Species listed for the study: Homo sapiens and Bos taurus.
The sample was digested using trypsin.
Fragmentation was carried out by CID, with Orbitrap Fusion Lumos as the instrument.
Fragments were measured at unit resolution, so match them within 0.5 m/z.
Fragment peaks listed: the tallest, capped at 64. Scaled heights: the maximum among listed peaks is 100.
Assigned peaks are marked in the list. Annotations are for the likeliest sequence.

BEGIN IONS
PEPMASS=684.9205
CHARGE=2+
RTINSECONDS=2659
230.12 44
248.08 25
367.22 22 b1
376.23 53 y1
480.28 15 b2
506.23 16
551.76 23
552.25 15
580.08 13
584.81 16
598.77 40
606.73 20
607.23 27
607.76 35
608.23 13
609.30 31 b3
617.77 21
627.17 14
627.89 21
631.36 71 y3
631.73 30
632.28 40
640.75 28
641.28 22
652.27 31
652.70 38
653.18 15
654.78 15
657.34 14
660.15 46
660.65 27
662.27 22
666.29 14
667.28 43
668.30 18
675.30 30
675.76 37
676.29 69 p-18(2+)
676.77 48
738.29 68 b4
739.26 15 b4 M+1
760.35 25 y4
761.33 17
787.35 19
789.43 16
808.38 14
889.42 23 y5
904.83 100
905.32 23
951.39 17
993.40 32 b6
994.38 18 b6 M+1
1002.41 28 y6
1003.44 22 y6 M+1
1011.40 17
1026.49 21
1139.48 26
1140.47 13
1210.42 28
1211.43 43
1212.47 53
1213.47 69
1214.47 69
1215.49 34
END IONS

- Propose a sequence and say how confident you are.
  [+229.1629]-HIEEVRK[+229.1629] (probable, 95%)

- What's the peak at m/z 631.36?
  m/z 631.36 is y3: the last 3 residues (VRK), charge 1+.

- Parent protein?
  Stathmin (STMN1, P16949, Homo sapiens), residues 129 to 135 (other genes whose proteins hold it: 1).

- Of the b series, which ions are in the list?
  b1, b2, b3, b4 and b6.